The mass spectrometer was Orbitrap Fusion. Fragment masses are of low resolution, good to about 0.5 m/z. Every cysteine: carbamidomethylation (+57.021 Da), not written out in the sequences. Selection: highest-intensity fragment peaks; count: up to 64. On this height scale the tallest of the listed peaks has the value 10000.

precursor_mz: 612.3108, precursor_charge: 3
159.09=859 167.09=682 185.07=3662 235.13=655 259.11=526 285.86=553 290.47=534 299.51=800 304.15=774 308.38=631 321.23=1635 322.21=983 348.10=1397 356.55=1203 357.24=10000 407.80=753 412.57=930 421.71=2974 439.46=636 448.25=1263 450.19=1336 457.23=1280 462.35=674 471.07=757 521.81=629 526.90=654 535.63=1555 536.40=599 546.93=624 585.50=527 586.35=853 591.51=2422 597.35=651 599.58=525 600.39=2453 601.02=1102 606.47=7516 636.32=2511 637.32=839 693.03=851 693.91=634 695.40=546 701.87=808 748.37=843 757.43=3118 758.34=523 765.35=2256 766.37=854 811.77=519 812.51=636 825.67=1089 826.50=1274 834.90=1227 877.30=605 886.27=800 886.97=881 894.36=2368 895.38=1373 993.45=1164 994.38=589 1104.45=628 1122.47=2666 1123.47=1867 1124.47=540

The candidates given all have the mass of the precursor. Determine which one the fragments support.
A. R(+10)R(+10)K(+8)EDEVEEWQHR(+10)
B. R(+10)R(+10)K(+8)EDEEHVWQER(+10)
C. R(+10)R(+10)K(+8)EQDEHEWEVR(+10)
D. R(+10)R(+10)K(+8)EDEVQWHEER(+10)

A, namely R(+10)R(+10)K(+8)EDEVEEWQHR(+10). The number of matched b and y ions is 20 for A, 10 for B, 9 for C and 15 for D.

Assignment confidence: confident, 99%
Ion assignments:
| m/z | ion |
|---|---|
| 159.09 | Imm-W |
| 185.07 | y1 |
| 235.13 | b3^2 |
| 304.15 | y2-H2O |
| 357.24 | b5^2 |
| 421.71 | b6^2 |
| 450.19 | y3 |
| 526.90 | b8-H2O^2 |
| 535.63 | b8^2 |
| 600.39 | b9^2 |
| 606.47 | parent-H2O^3 |
| 636.32 | y4 |
| 637.32 | y4 iso1 |
| 695.40 | b5-H2O |
| 748.37 | b11-H2O^2 or y5-NH3 |
| 757.43 | b11^2 |
| 765.35 | y5 |
| 766.37 | y5 iso1 |
| 834.90 | y12^2 |
| 877.30 | y6-NH3 |
| 894.36 | y6 |
| 895.38 | y6 iso1 |
| 993.45 | y7 |
| 994.38 | y7 iso1 |
| 1104.45 | y8-H2O |
| 1122.47 | y8 |
| 1123.47 | y8 iso1 |